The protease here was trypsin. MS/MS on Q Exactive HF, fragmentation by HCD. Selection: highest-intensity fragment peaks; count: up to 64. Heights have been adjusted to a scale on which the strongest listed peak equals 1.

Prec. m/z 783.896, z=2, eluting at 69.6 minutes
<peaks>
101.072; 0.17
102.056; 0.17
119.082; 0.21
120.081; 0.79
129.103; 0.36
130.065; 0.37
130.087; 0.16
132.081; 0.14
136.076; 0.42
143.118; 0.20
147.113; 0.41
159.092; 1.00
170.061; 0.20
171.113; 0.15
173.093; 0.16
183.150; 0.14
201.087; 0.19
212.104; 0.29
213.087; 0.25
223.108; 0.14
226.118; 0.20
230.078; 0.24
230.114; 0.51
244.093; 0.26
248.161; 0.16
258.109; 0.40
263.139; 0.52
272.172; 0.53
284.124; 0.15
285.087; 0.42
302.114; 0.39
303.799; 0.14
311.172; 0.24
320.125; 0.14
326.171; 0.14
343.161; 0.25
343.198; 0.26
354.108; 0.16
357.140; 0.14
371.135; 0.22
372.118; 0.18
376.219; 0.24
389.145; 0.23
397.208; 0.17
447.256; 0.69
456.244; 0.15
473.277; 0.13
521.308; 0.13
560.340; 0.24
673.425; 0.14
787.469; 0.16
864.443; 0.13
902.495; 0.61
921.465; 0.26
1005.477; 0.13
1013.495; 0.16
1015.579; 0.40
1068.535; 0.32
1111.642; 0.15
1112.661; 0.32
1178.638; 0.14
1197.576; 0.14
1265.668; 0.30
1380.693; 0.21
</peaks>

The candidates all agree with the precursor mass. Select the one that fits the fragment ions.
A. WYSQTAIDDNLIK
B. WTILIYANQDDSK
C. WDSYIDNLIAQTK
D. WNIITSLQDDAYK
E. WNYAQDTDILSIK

Option C.

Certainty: confident
Identified fragments: 101.07 = immonium Q; 129.10 = y1-H2O; 130.09 = y1-NH3; 136.08 = immonium Y; 147.11 = y1; 159.09 = immonium W; 248.16 = y2; 302.11 = b2; 343.16 = internal IDN; 371.14 = b3-H2O; 376.22 = y3; 389.15 = b3; 447.26 = y4; 456.24 = internal IDNL; 560.34 = y5; 673.43 = y6; 787.47 = y7; 902.50 = y8; 1015.58 = y9; 1178.64 = y10; 1265.67 = y11; 1380.69 = y12